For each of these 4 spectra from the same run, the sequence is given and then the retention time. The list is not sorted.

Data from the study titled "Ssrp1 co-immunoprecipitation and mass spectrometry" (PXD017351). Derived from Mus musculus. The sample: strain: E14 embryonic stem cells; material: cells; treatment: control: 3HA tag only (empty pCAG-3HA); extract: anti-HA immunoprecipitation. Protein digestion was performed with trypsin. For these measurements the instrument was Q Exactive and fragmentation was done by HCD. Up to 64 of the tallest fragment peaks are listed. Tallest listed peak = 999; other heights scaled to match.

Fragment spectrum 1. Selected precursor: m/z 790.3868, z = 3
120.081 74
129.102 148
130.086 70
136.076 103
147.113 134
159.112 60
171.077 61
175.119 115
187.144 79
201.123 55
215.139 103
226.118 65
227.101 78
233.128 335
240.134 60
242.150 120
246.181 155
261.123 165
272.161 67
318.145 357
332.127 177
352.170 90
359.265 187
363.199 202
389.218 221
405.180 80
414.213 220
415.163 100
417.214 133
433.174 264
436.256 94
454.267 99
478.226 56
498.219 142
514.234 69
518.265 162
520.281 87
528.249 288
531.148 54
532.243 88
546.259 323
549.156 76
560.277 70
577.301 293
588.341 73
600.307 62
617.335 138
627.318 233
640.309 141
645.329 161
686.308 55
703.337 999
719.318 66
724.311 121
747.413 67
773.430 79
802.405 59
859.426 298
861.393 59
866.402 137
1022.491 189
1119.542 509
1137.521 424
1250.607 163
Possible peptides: {"IYHPEPEVGDIPYGVPQDSTR": "very strong, 99%"}
Fragment matches: 175.12 = y1; 363.20 = y3; 478.23 = y4; 703.34 = y6; 352.17 = y6++; 802.41 = y7; 859.43 = y8; 1119.54 = y10; 560.28 = y10++; 414.21 = b3; 640.31 = b5; 866.40 = b7; 1022.49 = b9; 1137.52 = b10; 1250.61 = b11; 686.31 = y6-NH3; 318.15 = int(PYG); 417.21 = int(PYGV); 498.22 = int(PEVGD); 136.08 = imm. Y
Elution time: 22.3 minutes

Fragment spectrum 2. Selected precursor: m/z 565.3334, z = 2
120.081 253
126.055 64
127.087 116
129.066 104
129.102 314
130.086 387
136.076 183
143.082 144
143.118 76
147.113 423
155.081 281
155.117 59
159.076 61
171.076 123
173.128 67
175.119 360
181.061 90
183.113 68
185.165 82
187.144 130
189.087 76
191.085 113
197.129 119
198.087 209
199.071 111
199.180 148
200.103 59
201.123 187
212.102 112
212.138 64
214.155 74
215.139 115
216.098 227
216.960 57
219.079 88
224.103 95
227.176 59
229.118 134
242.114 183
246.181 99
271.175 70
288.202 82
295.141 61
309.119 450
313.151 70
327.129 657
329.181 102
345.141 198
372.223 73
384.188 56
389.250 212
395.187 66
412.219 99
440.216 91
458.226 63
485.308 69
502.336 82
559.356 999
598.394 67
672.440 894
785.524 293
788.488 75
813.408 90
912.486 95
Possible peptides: {"ESQILGITLR": "very strong, 99%"}
Fragment matches: 175.12 = y1; 288.20 = y2; 389.25 = y3; 502.34 = y4; 559.36 = y5; 672.44 = y6; 785.52 = y7; 345.14 = b3; 458.23 = b4; 271.18 = y2-NH3; 372.22 = y3-NH3; 485.31 = y4-NH3; 199.07 = b2-H2O; 327.13 = b3-H2O; 440.22 = b4-H2O; 189.09 = a2; 187.14 = int(IT-CO); 197.13 = int(IT-H2O); 198.09 = int(SQ-H2O); 199.18 = int(IL-CO); 215.14 = int(IT); 216.10 = int(SQ); 227.18 = int(IL); 329.18 = int(SQI)
Elution time: 26.8 minutes

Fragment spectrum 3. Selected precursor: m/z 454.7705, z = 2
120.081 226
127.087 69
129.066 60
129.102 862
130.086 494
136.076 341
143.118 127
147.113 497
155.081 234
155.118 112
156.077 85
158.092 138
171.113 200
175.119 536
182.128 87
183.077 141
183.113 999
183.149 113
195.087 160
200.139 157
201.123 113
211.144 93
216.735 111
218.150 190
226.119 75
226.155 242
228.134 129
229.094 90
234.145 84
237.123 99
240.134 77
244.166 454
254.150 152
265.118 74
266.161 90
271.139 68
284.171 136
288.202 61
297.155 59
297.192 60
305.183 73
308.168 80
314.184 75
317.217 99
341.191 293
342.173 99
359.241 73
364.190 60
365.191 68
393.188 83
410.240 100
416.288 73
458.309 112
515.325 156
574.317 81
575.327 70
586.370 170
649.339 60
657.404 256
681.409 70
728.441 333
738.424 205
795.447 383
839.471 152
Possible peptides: {"LGGNLIGHK": "very strong, 99%"}
Fragment matches: 147.11 = y1; 284.17 = y2; 341.19 = y3; 681.41 = y6; 738.42 = y7; 795.45 = y8; 171.11 = b2; 228.13 = b3; 129.10 = y1-H2O; 130.09 = y1-NH3; 266.16 = y2-H2O; 143.12 = a2; 200.14 = a3; 229.09 = int(GGN)
Elution time: 15.0 minutes

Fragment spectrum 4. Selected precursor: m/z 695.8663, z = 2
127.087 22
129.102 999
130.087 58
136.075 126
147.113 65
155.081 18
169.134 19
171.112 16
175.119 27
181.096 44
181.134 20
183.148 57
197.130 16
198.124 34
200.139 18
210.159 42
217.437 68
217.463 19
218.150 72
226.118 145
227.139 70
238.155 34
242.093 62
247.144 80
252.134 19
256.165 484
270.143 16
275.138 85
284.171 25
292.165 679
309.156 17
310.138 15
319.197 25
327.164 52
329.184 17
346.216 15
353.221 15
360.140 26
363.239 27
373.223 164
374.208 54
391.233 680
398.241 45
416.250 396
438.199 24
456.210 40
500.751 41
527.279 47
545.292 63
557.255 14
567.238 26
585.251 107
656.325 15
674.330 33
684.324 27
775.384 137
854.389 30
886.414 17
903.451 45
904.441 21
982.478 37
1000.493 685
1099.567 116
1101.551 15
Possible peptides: {"YKVPQTEEPTAK": "very strong, 99%"}
Fragment matches: 147.11 = y1; 218.15 = y2; 319.20 = y3; 416.25 = y4; 545.29 = y5; 674.33 = y6; 775.38 = y7; 1000.49 = y9; 500.75 = y9++; 1099.57 = y10; 292.17 = b2; 391.23 = b3; 129.10 = y1-H2O; 130.09 = y1-NH3; 200.14 = y2-H2O; 398.24 = y4-H2O; 527.28 = y5-H2O; 656.33 = y6-H2O; 886.41 = y8-NH3; 982.48 = y9-H2O; 275.14 = b2-NH3; 373.22 = b3-H2O; 374.21 = b3-NH3; 363.24 = a3; 169.13 = int(VP-CO); 197.13 = int(VP); 198.12 = int(PQ-CO); 226.12 = int(PQ); 252.13 = int(PTA-H2O); 270.14 = int(PTA); 309.16 = int(PQT-H2O); 327.16 = int(PQT); 360.14 = int(TEE); 456.21 = int(PQTE); 585.25 = int(PQTEE); 136.08 = imm. Y
Elution time: 13.2 minutes